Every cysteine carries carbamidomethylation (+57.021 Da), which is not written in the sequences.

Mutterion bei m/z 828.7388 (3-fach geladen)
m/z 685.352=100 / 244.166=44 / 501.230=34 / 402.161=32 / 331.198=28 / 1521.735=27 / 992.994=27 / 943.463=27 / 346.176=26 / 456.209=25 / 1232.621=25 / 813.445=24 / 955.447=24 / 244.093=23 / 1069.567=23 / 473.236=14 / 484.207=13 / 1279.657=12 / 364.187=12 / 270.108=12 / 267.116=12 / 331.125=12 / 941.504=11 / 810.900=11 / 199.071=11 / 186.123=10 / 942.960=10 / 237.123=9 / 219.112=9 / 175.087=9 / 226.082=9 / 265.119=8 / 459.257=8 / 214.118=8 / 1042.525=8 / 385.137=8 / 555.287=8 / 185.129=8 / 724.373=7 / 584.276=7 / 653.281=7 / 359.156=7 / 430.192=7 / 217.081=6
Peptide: ASENVVTYVSW(ox)YQQKPEQSPK - likely, 75%; something unlisted - long shot, 25%
Observed mass: 2483.195 Da
Fragment ions:
244.166  y2
331.198  y3
459.257  y4
685.352  y6
813.445  y7
941.504  y8
1069.567  y9
1232.621  y10
1521.735  y12
810.900  y13++
942.960  y15++
402.161  b4
501.230  b5
270.108  b3-H2O
385.137  b4-NH3
484.207  b5-NH3
473.236  a5
186.123  internal NV-CO
199.071  internal SE-H2O
214.118  internal NV
217.081  internal SE
226.082  internal EN-H2O
237.123  internal TY-CO
244.093  internal EN
265.119  internal TY
331.125  internal SEN
346.176  internal VTY-H2O
364.187  internal VTY
430.192  internal SENV

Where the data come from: Sampled organism(s): Mus musculus. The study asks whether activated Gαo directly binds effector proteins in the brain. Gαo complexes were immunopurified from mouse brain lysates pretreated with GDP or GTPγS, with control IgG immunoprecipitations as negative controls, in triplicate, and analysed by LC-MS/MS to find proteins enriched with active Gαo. The sample: material: whole brain lysate immunoprecipitate; treatment: control IgG IP; extract: gel plug in-gel tryptic digest. Enzyme: trypsin. Instrument used: Q Exactive Plus.